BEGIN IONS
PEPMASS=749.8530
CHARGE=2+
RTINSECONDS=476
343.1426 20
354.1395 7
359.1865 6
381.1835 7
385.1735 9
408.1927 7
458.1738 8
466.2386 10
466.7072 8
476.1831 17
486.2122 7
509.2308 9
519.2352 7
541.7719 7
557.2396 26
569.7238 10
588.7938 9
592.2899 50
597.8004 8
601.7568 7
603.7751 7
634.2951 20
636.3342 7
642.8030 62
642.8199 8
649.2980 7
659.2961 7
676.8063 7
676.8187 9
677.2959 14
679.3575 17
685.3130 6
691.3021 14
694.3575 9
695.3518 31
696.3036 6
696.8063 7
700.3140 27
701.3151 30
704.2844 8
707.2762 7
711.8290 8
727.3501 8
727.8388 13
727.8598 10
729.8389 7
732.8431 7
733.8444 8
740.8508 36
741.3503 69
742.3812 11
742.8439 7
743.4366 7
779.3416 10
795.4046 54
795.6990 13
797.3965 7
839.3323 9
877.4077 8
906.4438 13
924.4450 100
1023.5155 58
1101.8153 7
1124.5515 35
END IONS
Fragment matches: 408.1927 (y3) | 458.1738 (b4-H2O) | 476.1831 (b4) | 509.2308 (y4) | 557.2396 (b5-H2O) | 634.2951 (y10-NH3^2) | 642.8030 (y10^2) | 676.8063 (b11^2) | 691.3021 (y11-H2O^2) | 694.3575 (y5) | 700.3140 (y11^2) | 704.2844 (b6) | 740.8508 (parent-H2O^2) | 795.4046 (y6) | 906.4438 (y7-H2O) | 924.4450 (y7) | 1023.5155 (y8) | 1124.5515 (y9)
Potential peptides:
1. VDC[Carbamidomethyl]TVETK[Carbamidomethyl]TC[Carbamidomethyl]TK 0.90
PTMs: carbamidomethylation on C3, carbamidomethylation on K8 and carbamidomethylation on C10; Calculated monoisotopic mass: 1497.6803 Da; Intensity explained: 48%; Bond coverage: 10 of 11; Precursor neutral mass: 1497.691 Da; Order taken from the database: C10-T11

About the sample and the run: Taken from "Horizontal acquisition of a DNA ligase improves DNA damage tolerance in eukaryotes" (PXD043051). The analysed material came from Adineta vaga. The sample: material: whole animal soluble protein extract. Protease: trypsin. MS/MS acquired on timsTOF Pro.